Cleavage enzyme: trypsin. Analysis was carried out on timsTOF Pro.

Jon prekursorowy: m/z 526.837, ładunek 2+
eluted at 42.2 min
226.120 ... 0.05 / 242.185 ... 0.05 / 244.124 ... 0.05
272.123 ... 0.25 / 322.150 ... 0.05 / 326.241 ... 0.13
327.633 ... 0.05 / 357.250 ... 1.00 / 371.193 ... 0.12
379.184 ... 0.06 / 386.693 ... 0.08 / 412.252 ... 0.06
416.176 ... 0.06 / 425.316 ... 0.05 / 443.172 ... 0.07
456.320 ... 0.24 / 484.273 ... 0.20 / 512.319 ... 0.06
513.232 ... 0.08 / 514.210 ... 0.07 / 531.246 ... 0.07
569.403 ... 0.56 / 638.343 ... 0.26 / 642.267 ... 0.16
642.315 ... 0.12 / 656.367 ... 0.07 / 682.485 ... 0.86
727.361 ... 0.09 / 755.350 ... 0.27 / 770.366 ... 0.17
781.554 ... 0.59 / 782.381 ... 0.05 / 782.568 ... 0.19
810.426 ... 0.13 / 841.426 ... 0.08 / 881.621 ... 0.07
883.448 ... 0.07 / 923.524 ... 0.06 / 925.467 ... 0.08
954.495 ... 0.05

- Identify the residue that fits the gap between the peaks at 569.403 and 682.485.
  The residue mass of leucine or isoleucine (L/I) is 113.084, which matches the gap of 113.082.

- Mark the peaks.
  y3 at 357.25, y4 at 456.32, y5 at 569.40, y6 at 682.49, y7 at 781.55, b3 at 272.12, b4 at 371.19, b5 at 484.27, y2-H2O at 242.19, int(VIL) at 326.24

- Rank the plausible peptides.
  DGVVILVPLK
Estimated confidence: 99%
Runners-up: none

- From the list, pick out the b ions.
  b3, b4 and b5.